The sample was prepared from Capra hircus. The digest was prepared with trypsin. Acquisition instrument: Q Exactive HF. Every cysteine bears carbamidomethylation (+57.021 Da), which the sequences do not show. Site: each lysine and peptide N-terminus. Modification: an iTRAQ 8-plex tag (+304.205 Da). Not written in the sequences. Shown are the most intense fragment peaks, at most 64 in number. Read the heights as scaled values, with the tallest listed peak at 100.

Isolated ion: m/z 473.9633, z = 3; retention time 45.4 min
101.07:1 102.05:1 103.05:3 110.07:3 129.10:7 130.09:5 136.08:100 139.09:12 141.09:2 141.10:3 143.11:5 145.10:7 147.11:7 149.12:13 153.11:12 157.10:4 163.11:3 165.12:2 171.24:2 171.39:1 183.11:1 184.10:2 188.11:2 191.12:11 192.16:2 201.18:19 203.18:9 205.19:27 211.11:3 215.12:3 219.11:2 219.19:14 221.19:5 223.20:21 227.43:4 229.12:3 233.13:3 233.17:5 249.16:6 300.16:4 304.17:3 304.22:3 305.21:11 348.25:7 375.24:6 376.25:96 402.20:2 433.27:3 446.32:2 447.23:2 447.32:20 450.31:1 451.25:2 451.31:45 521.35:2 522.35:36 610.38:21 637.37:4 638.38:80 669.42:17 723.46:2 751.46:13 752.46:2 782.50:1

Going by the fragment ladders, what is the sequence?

At charge 3+, a precursor m/z of 473.9633 gives a neutral mass of 1418.868 Da.

The y series goes from the C-terminus, and its starting value is water plus a proton (19.018):
y1 451.31: +432.29 = K(+304.21)
y2 522.35: +71.04 = A
y3 669.42: +147.07 = F
y4 782.50: +113.08 = L/I
MH+ exceeds the last y ion by 637.38, corresponding to unidentified residues

b series, read from the N-terminus, starting from a proton (1.007):
b1 376.25: +375.24 = A with the terminal +304.21
b3 638.38: +262.13 = a gap that may be V + Y (this step gives no order)
b4 751.46: +113.08 = L/I
Remainder from the last b ion to MH+ minus water: 650.40 = unidentified residues

What the steps support is A{262.13}LFAK; they leave the rest open. L is written for L/I.

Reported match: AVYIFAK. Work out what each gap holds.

VY weighs 262.132, for the gap of 262.13.
The peptide's calculated mass is 1418.875 Da.

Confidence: high
Assigned peaks: 136.08 imm Y | 219.11 internal FA | 305.21 tag ion | 348.25 a1 | 376.25 b1 | 447.32 a2 | 451.31 y1 | 522.35 y2 | 610.38 a3 | 638.38 b3 | 669.42 y3 | 723.46 a4 | 751.46 b4 | 782.50 y4